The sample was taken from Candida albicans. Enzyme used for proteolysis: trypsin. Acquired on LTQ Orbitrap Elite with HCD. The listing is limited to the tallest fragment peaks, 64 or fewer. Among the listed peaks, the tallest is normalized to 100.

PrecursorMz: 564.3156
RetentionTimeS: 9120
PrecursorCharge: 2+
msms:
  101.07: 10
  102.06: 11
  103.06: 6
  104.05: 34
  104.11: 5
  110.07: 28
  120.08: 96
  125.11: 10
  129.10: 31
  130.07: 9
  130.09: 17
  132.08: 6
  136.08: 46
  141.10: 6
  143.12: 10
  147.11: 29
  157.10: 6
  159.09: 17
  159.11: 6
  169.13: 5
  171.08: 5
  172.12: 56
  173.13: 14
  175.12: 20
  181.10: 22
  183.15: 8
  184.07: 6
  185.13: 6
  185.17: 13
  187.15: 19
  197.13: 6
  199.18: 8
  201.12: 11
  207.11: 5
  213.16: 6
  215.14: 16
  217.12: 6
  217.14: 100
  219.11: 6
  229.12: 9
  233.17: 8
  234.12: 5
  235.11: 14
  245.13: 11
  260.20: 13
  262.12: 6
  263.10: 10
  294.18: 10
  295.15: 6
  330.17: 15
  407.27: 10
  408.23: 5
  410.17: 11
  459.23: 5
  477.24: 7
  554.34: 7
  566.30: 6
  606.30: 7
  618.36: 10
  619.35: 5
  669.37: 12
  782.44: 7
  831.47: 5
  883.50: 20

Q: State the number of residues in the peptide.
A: Its length is 9 residues.

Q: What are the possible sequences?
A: MITIDFFLK (0.99)

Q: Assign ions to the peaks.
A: 147.11 = y1 | 260.20 = y2 | 407.27 = y3 | 554.34 = y4 | 669.37 = y5 | 782.44 = y6 | 883.50 = y7 | 245.13 = b2 | 129.10 = y1-H2O | 130.09 = y1-NH3 | 217.14 = a2 | 330.17 = TID internal | 410.17 = DFF internal | 477.24 = TIDF internal | 104.05 = immonium M | 120.08 = immonium F